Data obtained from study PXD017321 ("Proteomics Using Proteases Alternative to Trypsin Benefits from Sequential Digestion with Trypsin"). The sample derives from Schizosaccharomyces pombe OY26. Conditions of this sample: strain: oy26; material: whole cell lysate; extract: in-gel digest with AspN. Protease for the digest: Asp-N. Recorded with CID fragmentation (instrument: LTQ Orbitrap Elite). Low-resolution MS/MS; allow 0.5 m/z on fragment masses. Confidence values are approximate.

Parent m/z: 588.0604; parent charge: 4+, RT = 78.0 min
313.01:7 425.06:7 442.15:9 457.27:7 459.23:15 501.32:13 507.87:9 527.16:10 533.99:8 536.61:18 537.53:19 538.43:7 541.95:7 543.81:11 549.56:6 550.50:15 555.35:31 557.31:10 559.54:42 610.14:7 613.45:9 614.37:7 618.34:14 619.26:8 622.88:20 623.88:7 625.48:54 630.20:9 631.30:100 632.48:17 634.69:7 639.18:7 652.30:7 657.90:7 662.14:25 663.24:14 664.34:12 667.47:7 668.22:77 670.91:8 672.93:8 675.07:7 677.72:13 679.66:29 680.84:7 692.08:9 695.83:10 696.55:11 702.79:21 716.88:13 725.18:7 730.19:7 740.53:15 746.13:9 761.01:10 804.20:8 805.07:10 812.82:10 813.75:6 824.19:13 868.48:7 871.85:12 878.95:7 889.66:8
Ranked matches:
1) DSKQPGESYIYRSIHSAGKLL (prob. 99%)
Modifications: none
Calculated mass: 2348.2125 Da
Precursor error: +0.0 ppm
Bonds covered: 7 of 20
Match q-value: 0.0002
From protein: Long-chain-fatty-acid--CoA ligase 2 (lcf2, Q9P7D7)
Measured neutral mass: 2348.212 Da
Assigned peaks:
ion	m/z
y5	501.32
y11^2	622.88
y12^2	679.66
y13^2	761.01
y13^3	507.87
y17^3	631.30
b4	459.23
b6	613.45
b14^2	812.82
b4-NH3	442.15